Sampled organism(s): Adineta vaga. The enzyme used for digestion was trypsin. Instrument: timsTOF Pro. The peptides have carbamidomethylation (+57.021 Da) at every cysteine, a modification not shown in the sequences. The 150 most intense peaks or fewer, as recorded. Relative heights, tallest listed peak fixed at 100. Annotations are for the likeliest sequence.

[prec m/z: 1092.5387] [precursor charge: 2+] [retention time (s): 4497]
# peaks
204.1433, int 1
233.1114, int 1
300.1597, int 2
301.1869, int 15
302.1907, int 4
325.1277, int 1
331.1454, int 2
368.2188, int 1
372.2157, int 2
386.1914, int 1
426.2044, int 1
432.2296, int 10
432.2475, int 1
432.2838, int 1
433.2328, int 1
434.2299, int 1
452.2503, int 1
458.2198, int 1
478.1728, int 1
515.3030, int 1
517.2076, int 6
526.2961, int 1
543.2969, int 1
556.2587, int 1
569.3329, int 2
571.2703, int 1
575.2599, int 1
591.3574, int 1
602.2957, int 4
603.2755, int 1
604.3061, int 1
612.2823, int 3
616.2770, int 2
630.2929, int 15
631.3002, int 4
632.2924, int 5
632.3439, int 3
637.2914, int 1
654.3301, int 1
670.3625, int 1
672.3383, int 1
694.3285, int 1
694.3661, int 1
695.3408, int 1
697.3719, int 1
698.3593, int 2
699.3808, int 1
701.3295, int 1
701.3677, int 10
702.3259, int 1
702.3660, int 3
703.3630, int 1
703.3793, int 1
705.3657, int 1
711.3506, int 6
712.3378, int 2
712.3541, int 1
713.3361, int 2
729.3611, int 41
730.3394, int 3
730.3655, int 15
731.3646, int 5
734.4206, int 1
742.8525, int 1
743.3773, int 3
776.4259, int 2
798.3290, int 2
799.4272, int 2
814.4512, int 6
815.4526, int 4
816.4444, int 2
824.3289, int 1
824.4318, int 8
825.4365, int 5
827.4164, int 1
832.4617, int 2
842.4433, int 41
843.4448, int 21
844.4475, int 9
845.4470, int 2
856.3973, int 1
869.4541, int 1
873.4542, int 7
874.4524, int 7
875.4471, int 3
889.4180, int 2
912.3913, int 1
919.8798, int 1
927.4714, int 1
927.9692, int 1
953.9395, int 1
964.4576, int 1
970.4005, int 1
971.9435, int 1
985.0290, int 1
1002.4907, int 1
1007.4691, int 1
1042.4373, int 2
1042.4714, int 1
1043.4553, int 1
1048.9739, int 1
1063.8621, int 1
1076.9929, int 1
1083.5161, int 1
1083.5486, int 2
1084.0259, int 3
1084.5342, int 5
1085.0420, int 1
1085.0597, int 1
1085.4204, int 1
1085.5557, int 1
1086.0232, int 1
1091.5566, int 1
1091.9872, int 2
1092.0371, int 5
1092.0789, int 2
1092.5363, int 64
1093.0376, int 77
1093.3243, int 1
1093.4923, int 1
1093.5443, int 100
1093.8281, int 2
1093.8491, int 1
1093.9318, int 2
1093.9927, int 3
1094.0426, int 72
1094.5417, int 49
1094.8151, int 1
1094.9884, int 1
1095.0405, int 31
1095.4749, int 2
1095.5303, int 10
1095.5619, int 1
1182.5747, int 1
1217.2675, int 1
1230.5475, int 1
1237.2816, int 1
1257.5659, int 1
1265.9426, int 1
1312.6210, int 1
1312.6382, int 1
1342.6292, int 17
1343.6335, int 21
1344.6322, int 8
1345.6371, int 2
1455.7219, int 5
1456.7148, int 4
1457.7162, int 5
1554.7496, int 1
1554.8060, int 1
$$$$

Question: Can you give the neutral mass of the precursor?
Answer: 2183.063 Da, obtained as 2 × (m/z − 1.00728).

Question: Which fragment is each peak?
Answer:
- 1093.5443: parent^2 M+2
- 1093.0376: parent^2 M+1
- 1092.5363: parent^2
- 729.3611: b7
- 842.4433: b8
- 843.4448: b8 M+1
- 1343.6335: y13 M+1
- 1342.6292: y13
- 630.2929: b6
- 301.1869: y3
- 730.3655: b7 M+1
- 432.2296: y4
- 701.3677: y7-H2O
- 844.4475: b8 M+2
- 1344.6322: y13 M+2
- 824.4318: b8-H2O
- 873.4542: y9
- 874.4524: y9 M+1
- 814.4512: a8
- 711.3506: b7-H2O
- 517.2076: b5
- 1084.5342: parent-NH3^2 M+1
- 825.4365: b8-H2O M+1
- 731.3646: b7 M+2
- 1455.7219: y14
- 1457.7162: y14 M+2
- 815.4526: a8 M+1
- 602.2957: a6
- 631.3002: b6 M+1
- 302.1907: y3 M+1
- 1456.7148: y14 M+1
- 1084.0259: parent-NH3^2
- 612.2823: b6-H2O
- 632.3439: y6
- 702.3660: y7-H2O M+1
- 845.4470: b8 M+3
- 1345.6371: y13 M+3
- 331.1454: b3
- 703.3630: y7-H2O M+2
- 1083.5161: parent-H2O^2
- 433.2328: y4 M+1
- 712.3541: b7-H2O M+1
- 1085.0420: parent-NH3^2 M+2
- 1002.4907: y10
- 927.9692: y18^2 M+1
- 927.4714: y18^2
- 1554.8060: y15
- 1182.5747: b11

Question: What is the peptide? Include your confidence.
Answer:
1. CGIGELVLPENEPGSSIMPGK [confident]